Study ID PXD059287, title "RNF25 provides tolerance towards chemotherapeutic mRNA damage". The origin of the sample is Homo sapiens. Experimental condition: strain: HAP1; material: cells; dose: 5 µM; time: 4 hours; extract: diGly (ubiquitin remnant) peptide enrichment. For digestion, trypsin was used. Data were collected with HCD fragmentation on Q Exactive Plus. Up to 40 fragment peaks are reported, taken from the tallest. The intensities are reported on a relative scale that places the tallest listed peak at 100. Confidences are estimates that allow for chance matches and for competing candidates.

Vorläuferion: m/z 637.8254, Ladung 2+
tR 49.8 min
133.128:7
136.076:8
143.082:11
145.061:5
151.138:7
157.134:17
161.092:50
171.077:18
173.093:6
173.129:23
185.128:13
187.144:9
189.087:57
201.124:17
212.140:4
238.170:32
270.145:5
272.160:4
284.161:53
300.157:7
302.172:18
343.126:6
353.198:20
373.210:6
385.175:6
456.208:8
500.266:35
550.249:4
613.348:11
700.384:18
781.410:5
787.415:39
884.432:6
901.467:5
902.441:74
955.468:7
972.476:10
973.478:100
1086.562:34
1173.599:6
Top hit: TSLADSSIFDSK(+4) (near certain, 99%)
Elemental formula: C54H83[2H]4N13O22
Monoisotopic mass: 1273.6340 Da
Precursor error: +1.8 ppm
Share of listed intensity explained: 88%
From protein: Protein ECT2 (ECT2, Q9H8V3)
Position in protein: 14-25
Protein's organism: Homo sapiens
Neutral mass: 1273.636 Da
Order taken from the database: none
Annotated peaks: 151.138 (y1), 238.170 (y2), 353.198 (y3), 500.266 (y4), 613.348 (y5), 700.384 (y6), 787.415 (y7), 902.441 (y8), 973.478 (y9), 1086.562 (y10), 1173.599 (y11), 189.087 (b2), 302.172 (b3), 373.210 (b4), 133.128 (y1-H2O), 884.432 (y8-H2O), 955.468 (y9-H2O), 171.077 (b2-H2O), 284.161 (b3-H2O), 161.092 (a2), 157.134 (int. LA-CO), 173.129 (int. SL-CO), 185.128 (int. LA), 201.124 (int. SL), 272.160 (int. SLA), 300.157 (int. LAD)